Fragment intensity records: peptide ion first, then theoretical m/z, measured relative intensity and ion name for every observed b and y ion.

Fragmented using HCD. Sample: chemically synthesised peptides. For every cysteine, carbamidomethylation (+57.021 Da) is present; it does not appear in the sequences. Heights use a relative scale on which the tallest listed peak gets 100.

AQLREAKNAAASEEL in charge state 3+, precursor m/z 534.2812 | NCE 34
132.102 / 100 y1
200.103 / 24 b2
261.145 / 5 y2
313.187 / 3 b3
399.235 / 2 b7^2
456.257 / 11 b8^2
469.288 / 10 b4
491.775 / 16 b9^2
527.294 / 19 b10^2
562.812 / 14 b11^2
598.331 / 14 b5
606.328 / 10 b12^2
644.828 / 2 y12^2
669.368 / 28 b6
670.849 / 16 b13^2
735.371 / 15 b14^2
797.463 / 12 b7
911.506 / 8 b8
982.543 / 8 b9
1053.580 / 7 b10
1124.617 / 5 b11

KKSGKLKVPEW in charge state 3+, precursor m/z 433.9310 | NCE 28
129.102 / 36 b2^2
205.097 / 80 y1
257.197 / 6 b2
265.176 / 4 b5^2
321.719 / 4 b6^2
334.140 / 2 y2
385.766 / 3 b7^2
386.224 / 2 y6^2
401.251 / 6 b4
431.193 / 19 y3
435.300 / 18 b8^2
483.827 / 9 b9^2
522.298 / 6 y9^2
529.346 / 4 b5
530.261 / 3 y4
548.348 / 100 b10^2
586.345 / 12 y10^2
642.430 / 2 b6
658.356 / 5 y5
770.525 / 2 b7
771.440 / 3 y6
869.593 / 6 b8

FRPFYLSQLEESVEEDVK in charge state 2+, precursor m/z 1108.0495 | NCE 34
147.113 / 66 y1
246.181 / 100 y2
304.177 / 39 b2
361.208 / 33 y3
490.251 / 29 y4
548.298 / 11 b4
576.814 / 11 b9^2
619.293 / 27 y5
641.335 / 13 b10^2
705.856 / 8 b11^2
711.361 / 17 b5
718.362 / 10 y6
749.372 / 7 b12^2
805.394 / 17 y7
824.445 / 29 b6
863.428 / 3 b14^2
911.477 / 15 b7
934.436 / 7 y8
956.465 / 3 y16^2
985.463 / 4 b16^2
1039.536 / 32 b8
1063.479 / 8 y9
1152.620 / 30 b9
1176.563 / 9 y10
1281.663 / 31 b10
1391.654 / 5 y12
1410.705 / 23 b11
1497.737 / 17 b12
1596.806 / 10 b13
1725.848 / 15 b14
1911.922 / 3 y16
1969.918 / 26 b16

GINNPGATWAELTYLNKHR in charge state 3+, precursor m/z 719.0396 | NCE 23
171.113 / 6 b2
175.119 / 1 y1
285.156 / 8 b3
312.178 / 2 y2
399.199 / 12 b4
496.251 / 2 b5
622.841 / 4 y10^2
624.310 / 3 b7
715.881 / 8 y11^2
766.404 / 16 y12^2
801.923 / 6 y13^2
830.434 / 13 y14^2
878.960 / 100 y15^2
935.982 / 17 y16^2
993.003 / 22 y17^2

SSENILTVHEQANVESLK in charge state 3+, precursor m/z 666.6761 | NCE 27
147.113 / 3 y1
175.071 / 15 b2
260.197 / 2 y2
304.114 / 4 b3
347.229 / 4 y3
418.157 / 10 b4
476.271 / 3 y4
531.241 / 10 b5
577.794 / 21 y10^2
627.328 / 13 y11^2
644.325 / 1 b6
655.323 / 4 b12^2
677.852 / 44 y12^2
689.383 / 3 y6
734.394 / 100 y13^2
760.420 / 4 y7
790.936 / 26 y14^2
847.957 / 39 y15^2
888.479 / 5 y8
912.479 / 26 y16^2
955.995 / 3 y17^2
1017.521 / 8 y9
1154.580 / 7 y10
1253.648 / 2 y11
1354.696 / 2 y12

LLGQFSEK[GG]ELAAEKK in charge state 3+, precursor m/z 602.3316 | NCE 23
227.175 / 14 b2
275.208 / 2 y2
284.197 / 1 b3
412.255 / 1 b4
475.287 / 1 y4
546.325 / 2 y5
623.836 / 3 y10^2
659.409 / 1 y6
697.370 / 9 y11^2
761.399 / 4 y12^2
789.910 / 100 y13^2
846.452 / 15 y14^2

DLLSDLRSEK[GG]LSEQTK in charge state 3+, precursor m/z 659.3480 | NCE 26
229.118 / 30 b2
248.160 / 1 y2
342.202 / 7 b3
429.234 / 2 b4
474.261 / 1 y7^2
592.294 / 5 y5
636.333 / 1 b10^2
660.349 / 4 y10^2
705.378 / 4 y6
716.891 / 14 y11^2
774.405 / 18 y12^2
817.921 / 100 y13^2
874.463 / 95 y14^2
947.516 / 1 y7

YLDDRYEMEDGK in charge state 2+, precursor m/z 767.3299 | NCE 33
147.113 / 23 y1
204.134 / 100 y2
277.155 / 9 b2
319.161 / 39 y3
392.182 / 2 b3
448.204 / 8 y4
507.209 / 2 b4
514.229 / 9 y8^2
571.743 / 29 y9^2
579.244 / 14 y5
608.253 / 2 b9^2
629.256 / 7 y10^2
663.310 / 8 b5
685.798 / 9 y11^2
708.287 / 3 y6
826.373 / 3 b6
871.350 / 4 y7
955.416 / 28 b7
1027.451 / 6 y8
1086.456 / 14 b8
1142.478 / 6 y9
1215.499 / 25 b9
1257.505 / 17 y10
1330.526 / 54 b10
1387.547 / 13 b11

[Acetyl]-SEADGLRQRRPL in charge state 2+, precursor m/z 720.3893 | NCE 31
130.050 / 2 b1
229.155 / 6 y2
259.092 / 1 b2
330.130 / 2 b3
385.256 / 9 y3
413.262 / 2 y6^2
498.315 / 100 y8^2
502.178 / 1 b5
528.265 / 1 b9^2
541.357 / 2 y4
555.828 / 1 y9^2
591.347 / 11 y10^2
606.316 / 18 b10^2
654.842 / 10 b11^2
669.415 / 2 y5
771.363 / 2 b7
1055.523 / 1 b9

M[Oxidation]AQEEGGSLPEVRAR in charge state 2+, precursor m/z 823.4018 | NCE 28
175.119 / 56 y1
246.156 / 21 y2
347.138 / 40 b3
476.181 / 20 b4
501.326 / 88 y4
521.294 / 100 y10^2
585.815 / 89 y11^2
605.224 / 27 b5
650.336 / 15 y12^2
714.365 / 45 y13^2
727.421 / 51 y6
749.884 / 29 y14^2
840.505 / 17 y7
919.383 / 12 b9
984.559 / 9 y9
1041.580 / 51 y10
1145.478 / 11 b11
1170.623 / 20 y11
1244.546 / 11 b12
1299.665 / 12 y12
1471.685 / 14 b14

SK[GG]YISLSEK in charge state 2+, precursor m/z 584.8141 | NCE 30
147.113 / 8 y1
276.155 / 4 y2
330.177 / 18 b2
363.187 / 18 y3
476.271 / 7 y4
493.241 / 14 b3
541.298 / 10 y8^2
563.304 / 34 y5
606.325 / 5 b4
676.388 / 31 y6
693.357 / 3 b5
806.441 / 2 b6
839.451 / 100 y7
893.473 / 2 b7

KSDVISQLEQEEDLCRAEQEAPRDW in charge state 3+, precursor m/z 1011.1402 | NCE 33
205.097 / 2 y1
216.134 / 22 b2
320.124 / 4 y2
331.161 / 63 b3
430.230 / 54 b4
476.225 / 2 y3
543.314 / 45 b5
573.278 / 30 y4
629.302 / 5 y10^2
630.346 / 11 b6
644.315 / 47 y5
709.318 / 6 y11^2
758.404 / 10 b7
765.860 / 86 y12^2
773.358 / 6 y6
823.373 / 20 y13^2
871.488 / 6 b8
887.894 / 17 y14^2
901.416 / 14 y7
952.416 / 12 y15^2
1000.531 / 4 b9
1016.445 / 20 y16^2
1030.459 / 4 y8
1066.002 / 2 b18^2
1080.966 / 30 y17^2
1101.496 / 10 y9
1137.508 / 36 y18^2
1194.553 / 4 b20^2
1201.537 / 17 y19^2
1230.071 / 2 b21^2
1245.053 / 100 y20^2
1301.596 / 47 y21^2
1351.130 / 14 y22^2
1408.643 / 8 y23^2
1452.159 / 12 y24^2